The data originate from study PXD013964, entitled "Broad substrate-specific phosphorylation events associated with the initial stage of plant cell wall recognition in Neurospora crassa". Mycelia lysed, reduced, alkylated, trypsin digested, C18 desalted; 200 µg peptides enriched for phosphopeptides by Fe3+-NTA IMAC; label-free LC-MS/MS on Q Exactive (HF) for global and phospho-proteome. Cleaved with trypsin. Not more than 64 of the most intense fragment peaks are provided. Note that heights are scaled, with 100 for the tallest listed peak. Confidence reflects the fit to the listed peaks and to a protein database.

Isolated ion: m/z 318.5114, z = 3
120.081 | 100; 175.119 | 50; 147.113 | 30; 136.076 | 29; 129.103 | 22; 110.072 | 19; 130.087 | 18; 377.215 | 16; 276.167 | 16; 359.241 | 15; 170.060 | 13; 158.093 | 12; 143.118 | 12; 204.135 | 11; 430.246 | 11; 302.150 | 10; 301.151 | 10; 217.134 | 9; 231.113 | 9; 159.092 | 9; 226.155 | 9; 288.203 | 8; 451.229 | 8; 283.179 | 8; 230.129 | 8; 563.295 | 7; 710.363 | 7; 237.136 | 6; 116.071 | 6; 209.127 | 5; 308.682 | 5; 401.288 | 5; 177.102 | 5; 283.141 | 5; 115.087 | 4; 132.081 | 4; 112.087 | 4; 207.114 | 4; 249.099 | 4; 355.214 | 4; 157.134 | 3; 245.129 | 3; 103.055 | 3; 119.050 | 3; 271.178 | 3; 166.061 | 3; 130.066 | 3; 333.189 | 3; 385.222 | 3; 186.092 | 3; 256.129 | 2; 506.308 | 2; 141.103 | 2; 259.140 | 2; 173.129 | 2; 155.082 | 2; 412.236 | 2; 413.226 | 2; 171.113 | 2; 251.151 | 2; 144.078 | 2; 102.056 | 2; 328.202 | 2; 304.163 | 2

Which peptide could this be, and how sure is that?
KPFGFTTR [very high]

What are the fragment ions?
120.081 imm. F, 175.119 y1, 377.215 y3, 276.167 y2, 158.093 y1-17, 430.246 b4, 302.150 int(PFG), 217.134 int(PF-28), 226.155 b2, 563.295 y5-18, 710.363 y6-18, 209.127 b2-17, 112.087 imm. R-17, 207.114 b4-17^2, 355.214 b3-18, 245.129 int(PF), 259.140 y2-17, 412.236 b4-18

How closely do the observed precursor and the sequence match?
The m/z should be 318.5116 in theory, so the error is -0.7 ppm.

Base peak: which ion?
Identity of m/z 120.081: imm. F - the immonium ion of phenylalanine.

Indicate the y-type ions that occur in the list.
y1, y2 and y3.

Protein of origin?
Uncharacterized protein (NCU06915, Q7S3D8), residues 158 to 165.